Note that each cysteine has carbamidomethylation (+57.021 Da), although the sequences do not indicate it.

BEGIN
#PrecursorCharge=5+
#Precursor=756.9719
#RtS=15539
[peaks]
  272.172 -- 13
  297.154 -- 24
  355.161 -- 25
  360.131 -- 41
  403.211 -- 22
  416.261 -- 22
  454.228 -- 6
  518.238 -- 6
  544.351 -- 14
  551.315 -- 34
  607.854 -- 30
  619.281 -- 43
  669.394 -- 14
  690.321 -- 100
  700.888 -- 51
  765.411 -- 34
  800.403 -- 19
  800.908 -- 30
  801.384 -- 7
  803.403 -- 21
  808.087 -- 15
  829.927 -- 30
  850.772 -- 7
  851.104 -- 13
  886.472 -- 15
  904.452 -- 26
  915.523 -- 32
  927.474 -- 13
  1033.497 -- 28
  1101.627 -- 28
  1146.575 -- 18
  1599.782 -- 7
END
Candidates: {"NNMVEAAAEATEELMNKYLEEGELSVEEIKAGLR": "90%"}
Molecular formula: C160H262N42O59S2 | Calculated monoisotopic mass: 3779.8234 Da | Precursor mass error: -0.1 ppm | Share of listed intensity explained: 46% | Cleavages seen: 12 of 33 | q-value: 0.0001 | Source protein: Elongation factor G 1 (fusA, Q88QN8) | Residues: 220-253 | Species: Pseudomonas putida
Peak identities:
  360.131 b3
  416.261 y4
  544.351 y5
  551.315 y10²⁺
  607.854 y11²⁺
  700.888 y13²⁺
  765.411 y14²⁺
  829.927 y15²⁺
  850.772 y22³⁺
  851.104 y22³⁺+i
  886.472 y16²⁺
  915.523 y8
  927.474 y24³⁺
  1101.627 y10

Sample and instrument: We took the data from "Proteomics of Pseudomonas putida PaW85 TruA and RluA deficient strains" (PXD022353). Organism(s): Pseudomonas putida KT2440. Sample conditions: strain: PaW85 (KT2440 isogenic); material: whole cells; genotype: truA deletion; medium: M9 glucose + casamino acids; time: mid-log phase. The digesting enzyme was trypsin. Note that the instrument was LTQ Orbitrap XL.